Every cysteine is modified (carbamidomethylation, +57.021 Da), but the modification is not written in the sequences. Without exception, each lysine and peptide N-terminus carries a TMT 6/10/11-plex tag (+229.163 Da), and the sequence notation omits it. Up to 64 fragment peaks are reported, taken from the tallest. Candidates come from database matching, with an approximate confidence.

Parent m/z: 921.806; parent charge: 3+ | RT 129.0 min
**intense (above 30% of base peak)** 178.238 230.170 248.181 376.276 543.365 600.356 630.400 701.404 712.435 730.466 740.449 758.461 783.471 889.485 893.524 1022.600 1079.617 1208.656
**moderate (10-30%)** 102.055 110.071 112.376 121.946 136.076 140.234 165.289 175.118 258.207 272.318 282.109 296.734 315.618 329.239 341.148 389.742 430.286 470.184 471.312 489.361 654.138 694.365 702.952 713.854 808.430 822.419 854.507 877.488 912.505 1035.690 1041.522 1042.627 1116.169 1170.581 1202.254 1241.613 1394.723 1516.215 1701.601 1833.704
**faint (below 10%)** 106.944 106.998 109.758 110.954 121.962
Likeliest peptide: GLAETPGGEEAQGEEGPAAAPLDVLR 0.99
Bond coverage: 14 of 25
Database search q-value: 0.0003
Source protein: GDP/GTP exchange factor Sec2 N-terminal domain-containing protein (RAB3IL1, A0ABI7ZVQ7)
Protein positions: 86-111
Organism: Felis catus
Precursor neutral mass: 2762.396 Da
Order not fixed by the main ion series: G1-A3, P6-G8, G13-E14, P17-A18, P21-L25
Assignments: {"immonium E": 102.055, "y1": 175.118, "intact tag": 230.170, "internal PGGEE": 470.184, "b3": 471.312, "b4": 600.356, "b5": 701.404, "y6": 712.435, "y7": 783.471, "y8": 854.507, "b8": 912.505, "y10": 1022.600, "y11": 1079.617, "b10": 1170.581, "y12": 1208.656, "b11": 1241.613, "y14": 1394.723}

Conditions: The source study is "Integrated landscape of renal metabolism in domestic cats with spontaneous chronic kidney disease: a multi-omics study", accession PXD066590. The sample comes from Felis catus. Sample details: material: kidney cortex. Proteins were cut into peptides with trypsin. The instrument used was Orbitrap Fusion Lumos.